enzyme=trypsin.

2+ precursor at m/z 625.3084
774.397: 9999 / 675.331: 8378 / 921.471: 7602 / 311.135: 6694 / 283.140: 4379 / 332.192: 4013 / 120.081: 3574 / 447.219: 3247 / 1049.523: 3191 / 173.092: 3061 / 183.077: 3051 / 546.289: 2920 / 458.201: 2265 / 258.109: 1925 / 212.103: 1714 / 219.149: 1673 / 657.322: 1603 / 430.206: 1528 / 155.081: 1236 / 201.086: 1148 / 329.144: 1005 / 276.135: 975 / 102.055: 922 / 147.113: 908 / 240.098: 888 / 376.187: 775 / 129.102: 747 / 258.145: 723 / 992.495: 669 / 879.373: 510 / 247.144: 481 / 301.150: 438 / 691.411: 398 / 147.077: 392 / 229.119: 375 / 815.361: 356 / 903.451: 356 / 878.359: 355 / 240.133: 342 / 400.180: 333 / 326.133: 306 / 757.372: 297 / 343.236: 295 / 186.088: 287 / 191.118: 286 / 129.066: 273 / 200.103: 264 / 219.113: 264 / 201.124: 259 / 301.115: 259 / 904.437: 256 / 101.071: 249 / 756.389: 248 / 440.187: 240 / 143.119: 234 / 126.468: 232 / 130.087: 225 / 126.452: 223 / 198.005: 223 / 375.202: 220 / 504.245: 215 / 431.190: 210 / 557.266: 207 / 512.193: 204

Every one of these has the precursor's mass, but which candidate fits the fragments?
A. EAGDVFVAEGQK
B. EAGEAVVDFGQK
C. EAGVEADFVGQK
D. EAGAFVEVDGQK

It is D, EAGAFVEVDGQK. The matched b and y ions number 6 for A, 7 for B, 8 for C and 12 for D.

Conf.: 99%
Assignments: 101.071 Q immonium, 102.055 a1, 120.081 F immonium, 129.066 internal AG, 129.102 y1-18, 130.087 y1-17, 147.113 y1, 173.092 a2, 183.077 b2-18, 186.088 internal GQ, 191.118 internal AF-28, 200.103 internal AGA, 201.086 b2, 201.124 internal VE-28, 219.113 internal AF, 219.149 internal FV-28, 229.119 internal VE, 240.098 b3-18, 247.144 internal FV, 258.109 b3, 258.145 y2-17, 276.135 internal GAF, 301.115 internal DGQ, 301.150 a4, 311.135 b4-18, 329.144 b4, 332.192 y3, 375.202 internal GAFV, 376.187 internal FVE, 400.180 internal VDGQ, 447.219 y4, 458.201 b5-18, 546.289 y5, 557.266 b6-18, 657.322 y6-18, 675.331 y6, 756.389 y7-18, 757.372 y7-17, 774.397 y7, 903.451 y8-18, 904.437 y8-17, 921.471 y8, 992.495 y9, 1049.523 y10